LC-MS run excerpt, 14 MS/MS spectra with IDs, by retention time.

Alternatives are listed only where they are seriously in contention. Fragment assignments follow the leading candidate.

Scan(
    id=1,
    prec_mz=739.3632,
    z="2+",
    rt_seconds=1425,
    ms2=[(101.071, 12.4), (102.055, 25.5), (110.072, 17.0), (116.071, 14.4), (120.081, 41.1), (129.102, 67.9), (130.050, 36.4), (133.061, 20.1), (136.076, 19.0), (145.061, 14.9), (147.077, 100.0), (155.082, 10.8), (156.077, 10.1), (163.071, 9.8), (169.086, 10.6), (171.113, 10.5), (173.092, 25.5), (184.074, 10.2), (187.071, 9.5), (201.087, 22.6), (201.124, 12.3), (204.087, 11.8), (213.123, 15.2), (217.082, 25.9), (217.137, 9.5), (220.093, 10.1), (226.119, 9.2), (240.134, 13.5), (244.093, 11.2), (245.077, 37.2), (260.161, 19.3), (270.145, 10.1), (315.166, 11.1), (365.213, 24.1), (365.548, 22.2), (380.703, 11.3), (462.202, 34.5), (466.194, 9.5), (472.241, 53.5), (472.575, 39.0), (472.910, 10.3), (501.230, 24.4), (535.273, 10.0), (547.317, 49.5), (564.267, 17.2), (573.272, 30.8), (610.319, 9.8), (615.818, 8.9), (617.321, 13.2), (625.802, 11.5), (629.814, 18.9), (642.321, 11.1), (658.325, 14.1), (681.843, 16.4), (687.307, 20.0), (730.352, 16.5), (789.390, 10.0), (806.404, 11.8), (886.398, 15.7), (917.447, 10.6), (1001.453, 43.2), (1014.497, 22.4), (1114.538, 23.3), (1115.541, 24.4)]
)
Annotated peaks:
163.07 y(2)
220.09 y(3)
617.32 y(12)^2+
681.84 y(13)^2+
245.08 b(2)
886.40 b(8)
1014.50 b(9)
573.27 b(10)^2+
629.81 b(11)^2+
658.33 b(12)^2+
145.06 y(2)-H2O
315.17 y(4)-H2O
564.27 b(10)-H2O^2+
217.08 a(2)
730.35 p-H2O^2+
101.07 imm(Q)
102.06 imm(E)
Ranking:
1) DEANQRATKMLGSG (99%)
Modified residues: none
Share of listed intensity explained: 24%
Protein: Synaptosomal-associated protein 25 (Snap25, P60879)
Precursor neutral mass: 1476.712 Da

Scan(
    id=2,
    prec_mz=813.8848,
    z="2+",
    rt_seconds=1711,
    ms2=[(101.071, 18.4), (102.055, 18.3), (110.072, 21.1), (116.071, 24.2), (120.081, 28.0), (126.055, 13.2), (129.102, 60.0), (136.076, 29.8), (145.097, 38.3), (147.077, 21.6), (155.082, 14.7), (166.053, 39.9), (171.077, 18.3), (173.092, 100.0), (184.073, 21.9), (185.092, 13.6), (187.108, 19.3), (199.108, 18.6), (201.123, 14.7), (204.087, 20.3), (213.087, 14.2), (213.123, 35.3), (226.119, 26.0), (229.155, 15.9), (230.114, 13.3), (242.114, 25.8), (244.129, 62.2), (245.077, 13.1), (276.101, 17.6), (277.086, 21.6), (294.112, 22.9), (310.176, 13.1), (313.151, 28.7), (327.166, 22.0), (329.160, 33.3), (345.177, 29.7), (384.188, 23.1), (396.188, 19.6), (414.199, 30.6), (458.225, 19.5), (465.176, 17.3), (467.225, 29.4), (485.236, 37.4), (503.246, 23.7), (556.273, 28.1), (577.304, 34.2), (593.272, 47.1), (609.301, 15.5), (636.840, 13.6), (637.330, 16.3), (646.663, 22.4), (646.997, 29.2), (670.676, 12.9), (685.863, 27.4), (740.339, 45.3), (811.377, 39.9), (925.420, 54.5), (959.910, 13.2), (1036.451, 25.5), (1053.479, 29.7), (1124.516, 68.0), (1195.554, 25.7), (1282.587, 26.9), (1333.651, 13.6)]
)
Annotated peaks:
166.05 y(1)
294.11 y(2)
465.18 y(4)
593.27 y(5)
740.34 y(6)
811.38 y(7)
925.42 y(8)
1053.48 y(9)
1124.52 y(10)
1195.55 y(11)
1282.59 y(12)
173.09 b(2)
244.13 b(3)
345.18 b(4)
503.25 b(6)
1333.65 b(14)
102.06 y(1)-CH4SO
230.11 y(2)-CH4SO
276.10 y(2)-H2O
277.09 y(2)-NH3
1036.45 y(9)-NH3
155.08 b(2)-H2O
226.12 b(3)-H2O
327.17 b(4)-H2O
414.20 b(5)-H2O
485.24 b(6)-H2O
556.27 b(7)-H2O
145.10 a(2)
101.07 imm(Q)
120.08 imm(F)
Ranking:
1) TAATSAAQNAFKGNQM(ox) (99%)
Modified residues: oxidation on M16
Share of listed intensity explained: 57%
Protein: Secretory carrier-associated membrane protein 1 (Scamp1, Q8K021)
Precursor neutral mass: 1625.755 Da

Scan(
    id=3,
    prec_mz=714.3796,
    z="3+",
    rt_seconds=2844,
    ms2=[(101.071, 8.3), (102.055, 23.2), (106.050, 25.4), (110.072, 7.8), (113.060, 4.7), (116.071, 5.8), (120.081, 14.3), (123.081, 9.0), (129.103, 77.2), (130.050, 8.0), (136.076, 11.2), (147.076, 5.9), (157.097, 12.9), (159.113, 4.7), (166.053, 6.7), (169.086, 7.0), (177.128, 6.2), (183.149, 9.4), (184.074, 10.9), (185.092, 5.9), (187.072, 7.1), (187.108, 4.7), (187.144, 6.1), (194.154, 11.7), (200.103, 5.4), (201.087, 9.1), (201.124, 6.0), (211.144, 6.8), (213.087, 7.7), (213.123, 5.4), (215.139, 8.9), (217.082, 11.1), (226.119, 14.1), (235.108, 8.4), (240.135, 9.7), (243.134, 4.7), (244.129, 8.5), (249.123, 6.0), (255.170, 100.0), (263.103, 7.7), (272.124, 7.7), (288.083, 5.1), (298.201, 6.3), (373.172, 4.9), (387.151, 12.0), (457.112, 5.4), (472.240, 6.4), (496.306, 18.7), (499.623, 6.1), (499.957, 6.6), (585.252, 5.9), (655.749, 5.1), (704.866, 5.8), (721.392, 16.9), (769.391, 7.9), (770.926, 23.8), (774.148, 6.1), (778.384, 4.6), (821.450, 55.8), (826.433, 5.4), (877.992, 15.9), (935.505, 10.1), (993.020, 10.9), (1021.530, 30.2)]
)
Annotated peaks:
721.39 y(12)^2+
770.93 y(13)^2+
821.45 y(14)^2+
877.99 y(15)^2+
935.51 y(16)^2+
993.02 y(17)^2+
1021.53 y(18)^2+
157.10 b(2)
272.12 b(3)
387.15 b(4)
130.05 y(1)-H2O
129.10 a(2)
244.13 a(3)
288.08 internal GDD
102.06 imm(E)
Ranking:
1) VGDDLTVTNPKRIERAVEE (90%)
Modified residues: none
Share of listed intensity explained: 40%
Protein: Gamma-enolase (Eno2, P17183)
Precursor neutral mass: 2140.117 Da

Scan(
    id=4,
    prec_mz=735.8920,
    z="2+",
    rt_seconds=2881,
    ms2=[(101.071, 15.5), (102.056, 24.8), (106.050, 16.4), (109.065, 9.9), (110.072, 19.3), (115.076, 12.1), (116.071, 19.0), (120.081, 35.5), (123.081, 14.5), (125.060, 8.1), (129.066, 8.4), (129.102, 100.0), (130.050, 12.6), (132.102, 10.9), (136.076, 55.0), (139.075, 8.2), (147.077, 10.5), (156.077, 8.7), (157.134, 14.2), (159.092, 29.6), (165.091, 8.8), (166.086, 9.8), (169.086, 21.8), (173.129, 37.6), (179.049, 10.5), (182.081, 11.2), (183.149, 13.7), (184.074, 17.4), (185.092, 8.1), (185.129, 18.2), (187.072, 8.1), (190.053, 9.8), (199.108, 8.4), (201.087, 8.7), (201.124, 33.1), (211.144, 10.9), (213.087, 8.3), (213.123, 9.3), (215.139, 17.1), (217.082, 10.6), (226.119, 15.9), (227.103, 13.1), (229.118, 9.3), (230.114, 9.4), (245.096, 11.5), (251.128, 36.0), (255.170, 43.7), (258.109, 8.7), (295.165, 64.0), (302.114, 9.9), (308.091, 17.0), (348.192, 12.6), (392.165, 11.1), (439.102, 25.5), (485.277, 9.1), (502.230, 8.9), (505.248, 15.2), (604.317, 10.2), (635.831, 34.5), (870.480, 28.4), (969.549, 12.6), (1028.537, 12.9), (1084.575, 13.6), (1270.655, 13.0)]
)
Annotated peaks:
116.07 y(1)
870.48 y(8)
969.55 y(9)
485.28 y(9)^2+
1084.58 y(10)
1270.66 y(11)
635.83 y(11)^2+
201.12 b(2)
502.23 b(4)
173.13 a(2)
101.07 imm(Q)
159.09 imm(W)
Ranking:
1) TVWDVGGQDKIRP (90%)
Modified residues: none
Share of listed intensity explained: 22%
Precursor neutral mass: 1469.769 Da

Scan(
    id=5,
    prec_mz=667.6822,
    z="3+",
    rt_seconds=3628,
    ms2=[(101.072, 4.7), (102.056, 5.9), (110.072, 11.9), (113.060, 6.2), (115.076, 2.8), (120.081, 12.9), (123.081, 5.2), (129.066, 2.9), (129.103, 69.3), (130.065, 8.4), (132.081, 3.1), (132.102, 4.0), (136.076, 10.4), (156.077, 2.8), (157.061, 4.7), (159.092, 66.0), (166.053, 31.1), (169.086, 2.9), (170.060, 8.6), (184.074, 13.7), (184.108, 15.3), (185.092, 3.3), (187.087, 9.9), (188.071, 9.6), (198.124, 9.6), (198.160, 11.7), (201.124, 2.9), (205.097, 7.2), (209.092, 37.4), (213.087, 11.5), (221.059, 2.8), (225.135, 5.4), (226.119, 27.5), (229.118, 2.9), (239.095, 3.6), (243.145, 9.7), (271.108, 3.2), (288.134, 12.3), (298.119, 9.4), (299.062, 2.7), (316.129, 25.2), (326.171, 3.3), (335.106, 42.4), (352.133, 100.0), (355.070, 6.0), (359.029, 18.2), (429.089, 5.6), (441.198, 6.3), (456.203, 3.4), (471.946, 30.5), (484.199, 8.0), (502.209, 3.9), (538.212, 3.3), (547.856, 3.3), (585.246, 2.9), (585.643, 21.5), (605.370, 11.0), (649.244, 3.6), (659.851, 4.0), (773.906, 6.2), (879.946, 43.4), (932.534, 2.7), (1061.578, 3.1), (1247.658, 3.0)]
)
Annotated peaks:
132.10 y(1)
932.53 y(8)
1061.58 y(9)
1247.66 y(10)
659.85 y(11)^2+
773.91 y(13)^2+
879.95 y(15)^2+
243.15 b(2)
225.14 b(2)-H2O
226.12 b(2)-NH3
326.17 internal PDI
441.20 internal PDID
102.06 imm(E)
159.09 imm(W)
Ranking:
1) NKPDIDAWELRKGMNTL (90%)
Modified residues: none
Share of listed intensity explained: 23%
Protein: Cytochrome c oxidase subunit 5A, mitochondrial (Cox5a, P12787)
Precursor neutral mass: 2000.025 Da

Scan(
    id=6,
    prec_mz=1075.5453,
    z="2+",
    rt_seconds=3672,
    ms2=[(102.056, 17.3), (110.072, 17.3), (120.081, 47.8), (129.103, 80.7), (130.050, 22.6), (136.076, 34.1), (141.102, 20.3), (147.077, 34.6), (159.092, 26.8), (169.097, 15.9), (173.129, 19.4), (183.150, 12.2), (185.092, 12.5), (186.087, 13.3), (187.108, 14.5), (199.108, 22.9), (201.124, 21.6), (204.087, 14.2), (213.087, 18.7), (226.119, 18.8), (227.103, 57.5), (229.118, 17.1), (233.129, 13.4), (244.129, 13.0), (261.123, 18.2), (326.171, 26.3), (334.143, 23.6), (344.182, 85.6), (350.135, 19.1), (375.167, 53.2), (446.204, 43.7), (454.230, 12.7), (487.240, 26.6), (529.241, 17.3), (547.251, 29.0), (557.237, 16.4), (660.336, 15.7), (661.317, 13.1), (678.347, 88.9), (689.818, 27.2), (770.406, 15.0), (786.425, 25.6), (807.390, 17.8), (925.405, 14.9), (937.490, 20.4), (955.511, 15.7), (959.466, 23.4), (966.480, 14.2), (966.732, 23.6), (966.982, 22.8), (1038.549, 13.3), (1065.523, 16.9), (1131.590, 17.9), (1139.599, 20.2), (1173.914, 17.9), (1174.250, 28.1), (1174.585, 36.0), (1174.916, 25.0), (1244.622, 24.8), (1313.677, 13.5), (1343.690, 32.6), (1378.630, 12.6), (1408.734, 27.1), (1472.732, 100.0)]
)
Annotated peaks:
678.35 y(6)
807.39 y(7)
187.11 b(2)
334.14 b(3)
1244.62 b(12)
1343.69 b(13)
1472.73 b(14)
959.47 b(18)^2+
660.34 y(6)-H2O
661.32 y(6)-NH3
169.10 b(2)-H2O
454.23 b(5)-CH4SO
1408.73 b(14)-CH4SO
326.17 internal VEP
375.17 internal PYN
446.20 internal PYNA
547.25 internal PYNAT
102.06 imm(E)
136.08 imm(Y)
Ranking:
1) SVM(ox)PSPKVSDTVVEPYNATL (90%)
Modified residues: oxidation on M3
Share of listed intensity explained: 36%
Precursor neutral mass: 2149.076 Da

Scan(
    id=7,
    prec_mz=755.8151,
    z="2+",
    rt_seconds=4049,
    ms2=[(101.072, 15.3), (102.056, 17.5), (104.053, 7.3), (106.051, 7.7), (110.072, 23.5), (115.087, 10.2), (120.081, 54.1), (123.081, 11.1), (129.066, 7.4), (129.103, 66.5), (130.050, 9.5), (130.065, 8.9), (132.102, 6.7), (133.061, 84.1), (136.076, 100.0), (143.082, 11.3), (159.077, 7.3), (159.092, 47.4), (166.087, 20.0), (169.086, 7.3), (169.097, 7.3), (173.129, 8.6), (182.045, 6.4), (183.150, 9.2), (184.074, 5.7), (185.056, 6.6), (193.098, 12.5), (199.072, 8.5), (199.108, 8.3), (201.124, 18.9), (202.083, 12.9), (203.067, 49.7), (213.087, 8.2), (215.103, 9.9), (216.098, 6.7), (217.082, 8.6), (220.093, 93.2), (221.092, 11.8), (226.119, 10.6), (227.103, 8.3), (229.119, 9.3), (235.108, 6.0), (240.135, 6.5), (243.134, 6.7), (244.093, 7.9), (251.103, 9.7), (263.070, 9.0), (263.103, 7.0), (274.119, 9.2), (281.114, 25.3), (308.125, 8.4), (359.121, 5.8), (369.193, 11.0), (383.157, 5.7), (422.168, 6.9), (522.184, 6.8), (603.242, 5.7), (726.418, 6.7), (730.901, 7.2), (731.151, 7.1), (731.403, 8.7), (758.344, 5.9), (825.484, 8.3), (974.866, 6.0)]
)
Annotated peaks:
133.06 y(1)
220.09 y(2)
383.16 y(3)
603.24 y(5)
201.12 b(2)
202.08 y(2)-H2O
203.07 y(2)-NH3
422.17 y(4)-H2O
369.19 b(3)-H2O
173.13 a(2)
193.10 internal YG-CO
216.10 internal NE-CO
221.09 internal YG
244.09 internal NE
251.10 internal YS
274.12 internal SW
308.13 internal GYS
359.12 internal DNE
522.18 internal YDNE
102.06 imm(E)
136.08 imm(Y)
159.09 imm(W)
Ranking:
1) ISWYDNEYGYSN (90%)
Modified residues: none
Share of listed intensity explained: 52%
Precursor neutral mass: 1509.616 Da

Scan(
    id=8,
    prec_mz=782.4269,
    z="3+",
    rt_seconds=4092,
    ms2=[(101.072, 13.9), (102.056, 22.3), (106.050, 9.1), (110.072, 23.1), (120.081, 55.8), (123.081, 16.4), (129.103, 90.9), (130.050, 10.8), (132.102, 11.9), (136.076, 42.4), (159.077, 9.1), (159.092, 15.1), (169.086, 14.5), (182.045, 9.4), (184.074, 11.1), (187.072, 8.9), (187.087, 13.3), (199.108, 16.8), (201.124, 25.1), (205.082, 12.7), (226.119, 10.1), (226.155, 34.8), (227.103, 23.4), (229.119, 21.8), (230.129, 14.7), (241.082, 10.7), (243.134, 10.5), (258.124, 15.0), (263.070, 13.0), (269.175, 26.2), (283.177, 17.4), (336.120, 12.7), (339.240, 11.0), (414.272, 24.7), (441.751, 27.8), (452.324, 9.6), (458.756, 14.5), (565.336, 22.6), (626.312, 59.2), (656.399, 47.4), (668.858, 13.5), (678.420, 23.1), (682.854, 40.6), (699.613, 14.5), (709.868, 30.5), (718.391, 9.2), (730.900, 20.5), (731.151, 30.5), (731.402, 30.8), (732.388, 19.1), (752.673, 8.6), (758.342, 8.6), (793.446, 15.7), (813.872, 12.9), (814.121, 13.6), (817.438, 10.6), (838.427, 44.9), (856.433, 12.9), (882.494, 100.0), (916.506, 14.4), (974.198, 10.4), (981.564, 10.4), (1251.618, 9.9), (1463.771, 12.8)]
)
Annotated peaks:
205.08 y(2)
656.40 y(6)
882.49 y(8)
441.75 y(8)^2+
981.56 y(9)
817.44 b(7)
916.51 b(8)
458.76 b(8)^2+
1251.62 b(11)
626.31 b(11)^2+
682.85 b(12)^2+
1463.77 b(13)
732.39 b(13)^2+
187.07 y(2)-H2O
336.12 internal GYD
339.24 internal PKI
452.32 internal PKII
565.34 internal PEPKI
678.42 internal PEPKII
102.06 imm(E)
136.08 imm(Y)
Ranking:
1) RKGM(ox)NTLVGYDLVPEPKIIDA (90%)
Modified residues: oxidation on M4
Share of listed intensity explained: 39%
Protein: Cytochrome c oxidase subunit 5A, mitochondrial (Cox5a, P12787)
Precursor neutral mass: 2344.259 Da

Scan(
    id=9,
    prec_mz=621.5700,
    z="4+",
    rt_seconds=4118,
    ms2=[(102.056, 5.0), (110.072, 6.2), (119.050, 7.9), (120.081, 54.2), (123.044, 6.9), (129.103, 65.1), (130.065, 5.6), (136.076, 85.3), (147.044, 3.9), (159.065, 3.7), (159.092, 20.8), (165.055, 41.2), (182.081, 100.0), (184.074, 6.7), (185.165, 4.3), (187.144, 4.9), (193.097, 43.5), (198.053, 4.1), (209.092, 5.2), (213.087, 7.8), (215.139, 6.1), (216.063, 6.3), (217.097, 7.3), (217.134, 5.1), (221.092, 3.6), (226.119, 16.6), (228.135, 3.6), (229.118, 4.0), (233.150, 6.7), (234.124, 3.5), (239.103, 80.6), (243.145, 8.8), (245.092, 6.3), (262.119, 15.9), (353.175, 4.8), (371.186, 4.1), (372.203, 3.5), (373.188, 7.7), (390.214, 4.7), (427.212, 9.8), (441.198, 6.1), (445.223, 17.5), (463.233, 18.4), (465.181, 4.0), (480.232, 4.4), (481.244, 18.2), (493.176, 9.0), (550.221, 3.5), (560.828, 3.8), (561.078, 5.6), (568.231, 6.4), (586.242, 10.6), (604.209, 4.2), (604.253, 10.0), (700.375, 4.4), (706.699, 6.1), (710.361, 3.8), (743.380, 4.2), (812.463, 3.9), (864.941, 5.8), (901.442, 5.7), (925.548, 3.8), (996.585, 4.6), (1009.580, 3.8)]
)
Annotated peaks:
182.08 y(1)
239.10 y(2)
262.12 b(2)
390.21 b(3)
901.44 b(8)
743.38 b(12)^2+
221.09 y(2)-H2O
245.09 b(2)-NH3
372.20 b(3)-H2O
373.19 b(3)-NH3
234.12 a(2)
187.14 internal TL-CO
213.09 internal PD
215.14 internal TL
229.12 internal DI
243.15 internal NK
441.20 internal PDID
102.06 imm(E)
120.08 imm(F)
136.08 imm(Y)
159.09 imm(W)
Ranking:
1) FNKPDIDAWELRKGM(ox)NTLVGY (90%)
Modified residues: oxidation on M15
Share of listed intensity explained: 51%
Protein: Cytochrome c oxidase subunit 5A, mitochondrial (Cox5a, P12787)
Precursor neutral mass: 2482.251 Da

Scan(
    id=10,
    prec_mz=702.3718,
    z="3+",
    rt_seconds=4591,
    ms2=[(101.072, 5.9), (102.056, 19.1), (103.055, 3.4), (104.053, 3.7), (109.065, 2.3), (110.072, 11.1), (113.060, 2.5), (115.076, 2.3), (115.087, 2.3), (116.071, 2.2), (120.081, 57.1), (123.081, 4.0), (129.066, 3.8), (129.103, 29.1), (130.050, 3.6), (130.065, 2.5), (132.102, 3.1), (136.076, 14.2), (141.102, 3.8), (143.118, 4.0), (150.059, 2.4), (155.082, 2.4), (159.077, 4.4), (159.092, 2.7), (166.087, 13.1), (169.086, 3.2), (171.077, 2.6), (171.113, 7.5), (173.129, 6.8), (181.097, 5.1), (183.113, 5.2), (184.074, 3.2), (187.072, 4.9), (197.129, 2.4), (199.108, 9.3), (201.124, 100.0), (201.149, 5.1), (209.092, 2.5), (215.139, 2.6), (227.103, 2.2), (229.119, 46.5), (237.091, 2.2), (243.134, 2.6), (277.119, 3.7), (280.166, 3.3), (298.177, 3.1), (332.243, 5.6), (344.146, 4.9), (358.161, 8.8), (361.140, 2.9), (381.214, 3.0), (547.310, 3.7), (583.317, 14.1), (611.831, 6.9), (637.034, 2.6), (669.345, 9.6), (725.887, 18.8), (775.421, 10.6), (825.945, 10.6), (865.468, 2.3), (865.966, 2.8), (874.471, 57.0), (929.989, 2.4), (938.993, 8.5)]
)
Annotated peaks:
132.10 y(1)
547.31 y(9)^2+
611.83 y(10)^2+
669.35 y(11)^2+
725.89 y(12)^2+
775.42 y(13)^2+
825.95 y(14)^2+
874.47 y(15)^2+
583.32 y(15)^3+
938.99 y(16)^2+
229.12 b(2)
358.16 b(3)
243.13 y(2)-NH3
865.47 y(15)-H2O^2+
865.97 y(15)-NH3^2+
929.99 y(16)-H2O^2+
201.12 a(2)
159.08 internal TG
171.11 internal PT-CO
181.10 internal PT-H2O
199.11 internal PT
209.09 internal EP-H2O
227.10 internal EP
280.17 internal PTV-H2O
298.18 internal PTV
344.15 internal DEV
101.07 imm(Q)
102.06 imm(E)
136.08 imm(Y)
Ranking:
1) DLEPTVIDEVRTGTYRQL (99%)
Modified residues: none
Share of listed intensity explained: 65%
Precursor neutral mass: 2104.094 Da

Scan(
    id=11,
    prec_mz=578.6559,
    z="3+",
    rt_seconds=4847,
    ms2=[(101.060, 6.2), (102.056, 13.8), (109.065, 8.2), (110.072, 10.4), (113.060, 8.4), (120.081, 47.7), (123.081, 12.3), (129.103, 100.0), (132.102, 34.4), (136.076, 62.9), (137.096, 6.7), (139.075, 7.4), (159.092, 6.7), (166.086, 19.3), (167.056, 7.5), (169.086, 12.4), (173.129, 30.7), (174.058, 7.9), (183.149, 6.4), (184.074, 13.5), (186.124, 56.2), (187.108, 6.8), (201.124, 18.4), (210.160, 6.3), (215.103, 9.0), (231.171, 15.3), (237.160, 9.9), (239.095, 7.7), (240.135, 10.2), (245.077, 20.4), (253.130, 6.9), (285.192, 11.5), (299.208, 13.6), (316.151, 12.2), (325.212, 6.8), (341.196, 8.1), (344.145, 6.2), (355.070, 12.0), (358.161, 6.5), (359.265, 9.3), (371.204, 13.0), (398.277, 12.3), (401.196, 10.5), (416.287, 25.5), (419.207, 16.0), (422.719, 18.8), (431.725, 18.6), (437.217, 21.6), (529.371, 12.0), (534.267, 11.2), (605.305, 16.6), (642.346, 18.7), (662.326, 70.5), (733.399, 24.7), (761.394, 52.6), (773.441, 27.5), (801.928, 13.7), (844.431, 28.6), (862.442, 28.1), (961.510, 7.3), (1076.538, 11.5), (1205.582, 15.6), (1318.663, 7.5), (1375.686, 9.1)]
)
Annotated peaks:
132.10 y(1)
231.17 y(2)
359.27 y(3)
416.29 y(4)
529.37 y(5)
773.44 y(7)
371.20 b(3)
534.27 b(4)
605.31 b(5)
662.33 b(6)
761.39 b(7)
862.44 b(8)
431.73 b(8)^2+
961.51 b(9)
1076.54 b(10)
1205.58 b(11)
1318.66 b(12)
1375.69 b(13)
801.93 b(15)^2+
398.28 y(4)-H2O
120.08 b(2)-NH3^2+
844.43 b(8)-H2O
422.72 b(8)-H2O^2+
733.40 a(7)
173.13 internal VT-CO
186.12 internal GK
187.11 internal VD-CO
201.12 internal VT
215.10 internal VD
245.08 internal DE
285.19 internal GKV
299.21 internal LGK
316.15 internal TVD
344.15 internal VDE
358.16 internal DEL
102.06 imm(E)
136.08 imm(Y)
Ranking:
1) RVDYAGVTVDELGKVL (99%)
Modified residues: none
Share of listed intensity explained: 68%
Protein: Phosphatidylethanolamine-binding protein 1 (Pebp1, P70296)
Precursor neutral mass: 1732.946 Da

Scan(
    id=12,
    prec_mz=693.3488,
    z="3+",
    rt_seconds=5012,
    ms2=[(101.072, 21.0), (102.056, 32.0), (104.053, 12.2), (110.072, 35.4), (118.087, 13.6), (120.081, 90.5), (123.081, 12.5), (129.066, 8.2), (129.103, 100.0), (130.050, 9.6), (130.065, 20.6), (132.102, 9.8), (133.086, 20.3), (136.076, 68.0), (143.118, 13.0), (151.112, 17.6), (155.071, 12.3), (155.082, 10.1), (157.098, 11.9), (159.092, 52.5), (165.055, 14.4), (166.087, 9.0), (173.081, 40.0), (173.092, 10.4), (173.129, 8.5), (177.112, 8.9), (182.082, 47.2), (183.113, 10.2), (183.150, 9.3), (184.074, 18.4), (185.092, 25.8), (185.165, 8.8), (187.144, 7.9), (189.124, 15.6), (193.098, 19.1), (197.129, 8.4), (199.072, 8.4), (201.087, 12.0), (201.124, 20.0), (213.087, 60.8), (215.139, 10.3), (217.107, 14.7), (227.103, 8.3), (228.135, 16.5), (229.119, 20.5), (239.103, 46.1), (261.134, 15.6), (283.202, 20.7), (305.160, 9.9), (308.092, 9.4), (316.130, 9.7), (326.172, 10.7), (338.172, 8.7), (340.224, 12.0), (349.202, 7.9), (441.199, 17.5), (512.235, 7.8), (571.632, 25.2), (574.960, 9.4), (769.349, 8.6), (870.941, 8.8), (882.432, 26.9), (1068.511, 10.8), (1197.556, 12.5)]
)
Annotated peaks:
182.08 y(1)
239.10 y(2)
338.17 y(3)
213.09 b(2)
326.17 b(3)
441.20 b(4)
512.24 b(5)
870.94 b(15)^2+
185.09 a(2)
102.06 imm(E)
104.05 imm(M)
136.08 imm(Y)
159.09 imm(W)
Ranking:
1) PDIDAWELRKGMNTLVGY (90%)
Modified residues: none
Share of listed intensity explained: 31%
Protein: Cytochrome c oxidase subunit 5A, mitochondrial (Cox5a, P12787)
Precursor neutral mass: 2077.025 Da

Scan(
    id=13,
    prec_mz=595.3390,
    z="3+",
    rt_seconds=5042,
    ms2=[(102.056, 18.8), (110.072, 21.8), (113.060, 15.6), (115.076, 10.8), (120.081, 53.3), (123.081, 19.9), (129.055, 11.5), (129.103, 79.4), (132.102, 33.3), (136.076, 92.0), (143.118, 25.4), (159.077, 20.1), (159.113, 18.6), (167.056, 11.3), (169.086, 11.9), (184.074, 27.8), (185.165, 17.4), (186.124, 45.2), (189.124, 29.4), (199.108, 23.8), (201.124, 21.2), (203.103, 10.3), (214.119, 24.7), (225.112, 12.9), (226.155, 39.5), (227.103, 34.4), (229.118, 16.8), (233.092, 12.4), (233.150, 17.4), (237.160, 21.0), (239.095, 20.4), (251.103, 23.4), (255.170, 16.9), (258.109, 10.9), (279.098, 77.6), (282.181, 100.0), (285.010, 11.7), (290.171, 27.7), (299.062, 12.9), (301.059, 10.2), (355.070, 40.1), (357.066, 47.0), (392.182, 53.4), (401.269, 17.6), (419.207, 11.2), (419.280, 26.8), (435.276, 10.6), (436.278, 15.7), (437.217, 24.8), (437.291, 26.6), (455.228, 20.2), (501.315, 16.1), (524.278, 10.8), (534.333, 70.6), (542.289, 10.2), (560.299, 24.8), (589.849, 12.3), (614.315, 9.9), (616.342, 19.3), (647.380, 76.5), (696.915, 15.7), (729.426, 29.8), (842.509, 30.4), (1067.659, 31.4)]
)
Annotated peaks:
501.32 y(5)
616.34 y(6)
729.43 y(7)
842.51 y(8)
1067.66 y(10)
534.33 y(10)^2+
647.38 y(12)^2+
696.92 y(13)^2+
279.10 b(2)
392.18 b(3)
589.85 y(11)-H2O^2+
251.10 a(2)
258.11 internal DAA
102.06 imm(E)
136.08 imm(Y)
Ranking:
1) YDLVPEPKIIDAALRA (99%)
Modified residues: none
Share of listed intensity explained: 33%
Protein: Cytochrome c oxidase subunit 5A, mitochondrial (Cox5a, P12787)
Precursor neutral mass: 1782.995 Da

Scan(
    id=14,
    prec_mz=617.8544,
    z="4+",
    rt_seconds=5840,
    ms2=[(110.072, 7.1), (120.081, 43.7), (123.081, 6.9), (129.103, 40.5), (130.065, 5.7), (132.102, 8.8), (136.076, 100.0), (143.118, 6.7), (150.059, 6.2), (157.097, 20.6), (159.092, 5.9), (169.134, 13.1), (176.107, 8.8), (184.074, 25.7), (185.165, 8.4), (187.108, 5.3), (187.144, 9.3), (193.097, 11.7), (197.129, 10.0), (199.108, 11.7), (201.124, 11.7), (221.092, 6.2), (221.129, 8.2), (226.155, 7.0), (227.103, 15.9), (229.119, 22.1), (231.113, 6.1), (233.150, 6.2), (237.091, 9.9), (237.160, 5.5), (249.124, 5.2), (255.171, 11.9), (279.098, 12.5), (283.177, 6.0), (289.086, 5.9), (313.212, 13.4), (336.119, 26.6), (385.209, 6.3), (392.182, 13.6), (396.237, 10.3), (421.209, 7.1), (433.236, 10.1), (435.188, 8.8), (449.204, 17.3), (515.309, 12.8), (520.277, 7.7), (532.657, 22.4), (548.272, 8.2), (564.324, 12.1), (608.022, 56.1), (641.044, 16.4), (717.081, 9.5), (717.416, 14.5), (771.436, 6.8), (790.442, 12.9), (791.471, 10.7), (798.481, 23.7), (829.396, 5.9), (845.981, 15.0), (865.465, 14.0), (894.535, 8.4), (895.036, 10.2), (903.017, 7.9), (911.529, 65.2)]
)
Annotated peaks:
132.10 y(1)
515.31 y(9)^2+
798.48 y(14)^2+
532.66 y(14)^3+
911.53 y(16)^2+
608.02 y(16)^3+
641.04 y(17)^3+
717.08 y(19)^3+
771.44 y(20)^3+
790.44 y(21)^3+
157.10 b(2)
435.19 b(4)
548.27 b(5)
903.02 y(16)-NH3^2+
129.10 a(2)
520.28 a(5)
169.13 internal VP-CO
193.10 internal GY-CO
197.13 internal VP
199.11 internal PE-CO
201.12 internal DL-CO
221.09 internal GY
226.16 internal PK
227.10 internal PE
229.12 internal DL
279.10 internal YD
313.21 internal RR
336.12 internal GYD
392.18 internal YDL
449.20 internal GYDL
136.08 imm(Y)
717.42 y(19)^3+ isotope
Ranking:
1) VGYDLVPEPKIIDAALRACRRL (90%)
Modified residues: none
Share of listed intensity explained: 67%
Protein: Cytochrome c oxidase subunit 5A, mitochondrial (Cox5a, P12787)
Precursor neutral mass: 2467.388 Da

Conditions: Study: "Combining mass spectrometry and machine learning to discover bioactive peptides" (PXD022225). Organism(s): Mus musculus. Recorded for this sample: material: brain; strain: C57BL/KS; genotype: Lepr db/+; health: lean control; time: age 15 weeks. Which protease was used? None; the peptides were measured undigested. MS/MS fragmentation: HCD.